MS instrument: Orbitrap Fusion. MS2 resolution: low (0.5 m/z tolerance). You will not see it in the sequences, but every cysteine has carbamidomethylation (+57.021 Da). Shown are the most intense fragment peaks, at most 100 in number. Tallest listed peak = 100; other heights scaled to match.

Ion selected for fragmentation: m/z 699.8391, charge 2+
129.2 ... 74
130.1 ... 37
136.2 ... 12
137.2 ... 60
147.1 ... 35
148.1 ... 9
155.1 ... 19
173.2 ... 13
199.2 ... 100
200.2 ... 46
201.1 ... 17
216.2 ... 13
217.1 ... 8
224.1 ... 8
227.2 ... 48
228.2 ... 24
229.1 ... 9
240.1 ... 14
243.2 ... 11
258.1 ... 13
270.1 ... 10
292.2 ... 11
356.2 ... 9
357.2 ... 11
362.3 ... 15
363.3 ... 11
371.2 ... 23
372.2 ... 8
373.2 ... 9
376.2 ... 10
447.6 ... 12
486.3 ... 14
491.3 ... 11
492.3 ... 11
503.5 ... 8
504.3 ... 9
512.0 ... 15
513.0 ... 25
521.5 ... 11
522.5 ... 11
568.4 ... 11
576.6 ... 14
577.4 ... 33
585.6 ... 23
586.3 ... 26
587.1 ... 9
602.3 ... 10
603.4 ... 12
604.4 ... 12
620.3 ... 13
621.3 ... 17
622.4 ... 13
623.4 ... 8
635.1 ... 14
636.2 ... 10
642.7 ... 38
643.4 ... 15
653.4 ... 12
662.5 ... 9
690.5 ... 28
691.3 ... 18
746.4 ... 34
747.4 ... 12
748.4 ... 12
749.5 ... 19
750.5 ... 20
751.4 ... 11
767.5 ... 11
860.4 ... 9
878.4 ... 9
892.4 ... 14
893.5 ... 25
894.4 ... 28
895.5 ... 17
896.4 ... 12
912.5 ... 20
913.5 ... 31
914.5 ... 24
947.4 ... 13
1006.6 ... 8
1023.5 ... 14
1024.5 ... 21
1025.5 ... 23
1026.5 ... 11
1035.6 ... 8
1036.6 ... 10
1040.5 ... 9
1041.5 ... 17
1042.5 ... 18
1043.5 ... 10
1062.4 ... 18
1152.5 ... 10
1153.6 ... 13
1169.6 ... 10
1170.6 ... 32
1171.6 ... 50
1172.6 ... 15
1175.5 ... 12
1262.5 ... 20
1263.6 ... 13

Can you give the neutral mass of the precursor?
Taking the proton mass 1.00728 off the m/z and then multiplying by 2 gives 1397.664 Da.

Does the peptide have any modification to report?
Yes. To be listed: a heavy SILAC label on K1 and a heavy SILAC label on K12.

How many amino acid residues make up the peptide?
12 residues.

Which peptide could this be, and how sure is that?
#1 K[Label:13C(6)15N(2)]SIDSNPYDTDK[Label:13C(6)15N(2)] (near certain)

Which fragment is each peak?
136.2 Imm-Y; 137.2 y1-H2O+; 155.1 y1+; 224.1 b2+; 270.1 y2+; 371.2 y3+; 372.2 y3+ iso1; 486.3 y4+; 521.5 b5-H2O+; 653.4 b6+; 746.4 y6+; 747.4 y6+ iso1; 750.5 b7+; 751.4 b7+ iso1; 860.4 y7+; 913.5 b8+; 947.4 y8+; 1062.4 y9+; 1175.5 y10+; 1262.5 y11+; 1263.6 y11+ iso1